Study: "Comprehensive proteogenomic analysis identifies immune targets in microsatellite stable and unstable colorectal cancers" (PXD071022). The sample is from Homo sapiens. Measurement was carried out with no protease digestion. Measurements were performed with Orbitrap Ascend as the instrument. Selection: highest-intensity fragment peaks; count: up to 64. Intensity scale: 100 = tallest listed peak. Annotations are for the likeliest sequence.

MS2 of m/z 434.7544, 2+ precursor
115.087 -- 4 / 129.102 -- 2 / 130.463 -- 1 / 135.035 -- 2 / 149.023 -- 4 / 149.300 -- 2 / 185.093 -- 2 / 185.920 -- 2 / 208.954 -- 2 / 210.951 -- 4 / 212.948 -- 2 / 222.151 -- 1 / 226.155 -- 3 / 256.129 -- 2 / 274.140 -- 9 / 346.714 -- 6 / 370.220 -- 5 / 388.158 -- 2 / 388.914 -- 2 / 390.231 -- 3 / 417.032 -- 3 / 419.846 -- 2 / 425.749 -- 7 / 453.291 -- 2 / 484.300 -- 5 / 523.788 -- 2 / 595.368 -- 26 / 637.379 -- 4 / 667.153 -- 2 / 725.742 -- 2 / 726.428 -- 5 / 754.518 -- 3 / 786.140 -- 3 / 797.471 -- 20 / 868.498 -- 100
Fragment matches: 274.140 y3+ +PSA, 726.428 y7+, 797.471 y8+ +A, 370.220 b4+, 595.368 b6+ +PK, 346.714 b7++ +P, 390.231 b8++ +S, 256.129 y3-H2O+, 637.379 y6-H2O+, 115.087 a2+, 425.749 p-H2O++, 868.498 p+, 453.291 internal ARPK
Proposed peptides:
* AAARPKPSA (0.99)
Molecular formula: C37H65N13O11 | Monoisotopic mass: 867.4926 Da | Mass error: +1.8 ppm | Share of listed intensity explained: 78% | Bonds covered: 6 of 8 | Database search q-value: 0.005 | Species: Homo sapiens | Observed mass: 867.494 Da | Order taken from the database: A3-R4, P5-K6